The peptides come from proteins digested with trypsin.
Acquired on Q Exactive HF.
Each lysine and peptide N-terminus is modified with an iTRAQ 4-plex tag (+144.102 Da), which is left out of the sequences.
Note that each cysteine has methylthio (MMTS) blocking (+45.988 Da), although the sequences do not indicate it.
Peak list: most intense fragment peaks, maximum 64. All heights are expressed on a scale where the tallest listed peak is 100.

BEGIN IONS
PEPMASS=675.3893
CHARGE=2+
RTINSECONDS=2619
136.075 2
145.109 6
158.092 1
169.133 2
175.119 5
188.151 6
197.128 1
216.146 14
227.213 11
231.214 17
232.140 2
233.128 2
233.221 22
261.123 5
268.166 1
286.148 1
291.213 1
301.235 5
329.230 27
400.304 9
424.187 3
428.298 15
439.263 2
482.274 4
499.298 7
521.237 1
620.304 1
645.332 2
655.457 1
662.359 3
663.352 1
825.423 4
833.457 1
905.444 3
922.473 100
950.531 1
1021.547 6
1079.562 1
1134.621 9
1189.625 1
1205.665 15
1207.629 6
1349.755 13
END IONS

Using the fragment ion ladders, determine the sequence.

The precursor ion (m/z 675.3893, charge 2+) has a neutral mass of 1348.764 Da.

y ladder (C-terminus first), start = water + proton (19.018):
y1 175.119: +156.101 = R
y2 232.140: +57.021 = G
y ion 499.298: +267.158 = a gap (residues unknown)
y ion 662.359: +163.061 = Y
y ion 825.423: +163.064 = Y
y ion 922.473: +97.050 = P
y ion 1021.547: +99.074 = V
y ion 1134.621: +113.074 = L/I
Going from the last y ion to the whole peptide (MH+): 215.15 = A with the terminal +144.10

The b series is read from the N-terminus and starts from a proton (1.007):
b1 216.146: +215.139 = A with the terminal +144.10
b2 329.230: +113.084 = L/I
b3 428.298: +99.068 = V

The steps fix ALVPYY<gap 267.158>GR, where a mass stands for residues that they leave open. Mass does not tell L from I, so L stands for either.

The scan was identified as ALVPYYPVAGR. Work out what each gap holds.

Gap 267.158 -> PVA (267.158)
Total: 1348.763 Da calculated, 1348.764 Da from the precursor.

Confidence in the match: 99%
Matched peaks: {"imm. Y": 136.075, "whole tag": 145.109, "y1-NH3": 158.092, "int VP-CO": 169.133, "y1": 175.119, "a1": 188.151, "int VP": 197.128, "b1": 216.146, "y2": 232.140, "int PY-CO": 233.128, "int PY": 261.123, "int PVA": 268.166, "y3-NH3": 286.148, "a2": 301.235, "b2": 329.230, "a3": 400.304, "int PYY": 424.187, "b3": 428.298, "y5-NH3": 482.274, "y5": 499.298, "int PYYP": 521.237, "int PYYPV": 620.304, "y6-NH3": 645.332, "y6": 662.359, "y7": 825.423, "y8-NH3": 905.444, "y8": 922.473, "y9": 1021.547, "y10": 1134.621}